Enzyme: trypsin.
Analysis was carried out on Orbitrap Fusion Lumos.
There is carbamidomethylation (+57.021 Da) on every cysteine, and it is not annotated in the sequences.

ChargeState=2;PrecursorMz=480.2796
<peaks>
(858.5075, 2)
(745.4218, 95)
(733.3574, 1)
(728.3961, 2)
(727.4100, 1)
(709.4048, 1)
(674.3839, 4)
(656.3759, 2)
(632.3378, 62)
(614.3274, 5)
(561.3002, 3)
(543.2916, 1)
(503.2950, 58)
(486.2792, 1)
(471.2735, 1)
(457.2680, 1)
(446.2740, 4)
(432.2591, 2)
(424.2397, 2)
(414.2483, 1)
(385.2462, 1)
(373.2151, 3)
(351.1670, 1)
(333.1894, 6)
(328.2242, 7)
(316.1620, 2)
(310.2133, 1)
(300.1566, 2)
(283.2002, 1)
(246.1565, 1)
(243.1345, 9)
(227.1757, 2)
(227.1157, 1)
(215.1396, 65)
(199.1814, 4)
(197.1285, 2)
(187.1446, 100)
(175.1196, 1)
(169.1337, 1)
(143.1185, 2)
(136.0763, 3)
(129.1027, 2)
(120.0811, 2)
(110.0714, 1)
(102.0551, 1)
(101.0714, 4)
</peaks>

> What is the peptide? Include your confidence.
TLLEGISRA
ID confidence: 99%

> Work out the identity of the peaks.
m/z 102.0551: imm(E)
m/z 187.1446: a2
m/z 197.1285: b2-H2O
m/z 199.1814: LL-CO internal
m/z 215.1396: b2
m/z 227.1757: LL internal
m/z 243.1345: LE internal
m/z 246.1565: y2
m/z 300.1566: LEG internal
m/z 310.2133: b3-H2O
m/z 316.1620: y3-NH3
m/z 328.2242: b3
m/z 333.1894: y3
m/z 373.2151: y7++
m/z 414.2483: GISR internal
m/z 446.2740: y4
m/z 457.2680: b4
m/z 471.2735: parent-H2O++
m/z 503.2950: y5
m/z 614.3274: y6-H2O
m/z 632.3378: y6
m/z 727.4100: y7-H2O
m/z 728.3961: y7-NH3
m/z 745.4218: y7
m/z 858.5075: y8

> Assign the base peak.
m/z 187.1446 is labelled a2, which refers to the first 2 residues (TL), charge 1+, minus CO.

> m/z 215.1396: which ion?
m/z 215.1396, ion b2, the first 2 residues (TL), charge 1+.

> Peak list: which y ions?
y2, y3, y4, y5, y6, y7 and y8.

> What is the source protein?
Calcium-binding tyrosine phosphorylation-regulated protein (CABYR, O75952), residues 16 to 24.